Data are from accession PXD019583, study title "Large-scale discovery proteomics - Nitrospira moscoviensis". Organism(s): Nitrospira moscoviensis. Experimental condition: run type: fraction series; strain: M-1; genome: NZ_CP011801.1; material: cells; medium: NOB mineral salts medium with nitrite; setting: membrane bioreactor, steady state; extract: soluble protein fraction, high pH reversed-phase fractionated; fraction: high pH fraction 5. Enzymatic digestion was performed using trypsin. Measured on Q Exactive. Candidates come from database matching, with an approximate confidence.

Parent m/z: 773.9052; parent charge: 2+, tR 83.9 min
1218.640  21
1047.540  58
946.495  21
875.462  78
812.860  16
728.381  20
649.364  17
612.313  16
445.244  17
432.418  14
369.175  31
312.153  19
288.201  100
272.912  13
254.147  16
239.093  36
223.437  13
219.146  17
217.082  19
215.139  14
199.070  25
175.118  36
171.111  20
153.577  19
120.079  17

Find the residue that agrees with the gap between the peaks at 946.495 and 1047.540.
A difference of 101.045 is observed; it matches threonine (T), residue mass 101.048.

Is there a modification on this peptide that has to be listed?
No, none to report.

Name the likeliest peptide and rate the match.
ESLGLTAPEFVDLR, probability 0.99

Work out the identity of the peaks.
y2 288.201; y7 875.462; y9 1047.540; y1 175.118; b4-H2O 369.175; b2-H2O 199.070; y8 946.495; internal LG 171.111; b3-H2O 312.153; b2 217.082; y5 649.364; F immonium 120.079; internal LT 215.139

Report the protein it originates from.
Band 7 domain-containing protein (NITMOv2_1147, A0A0K2G9F0), residues 229 to 242.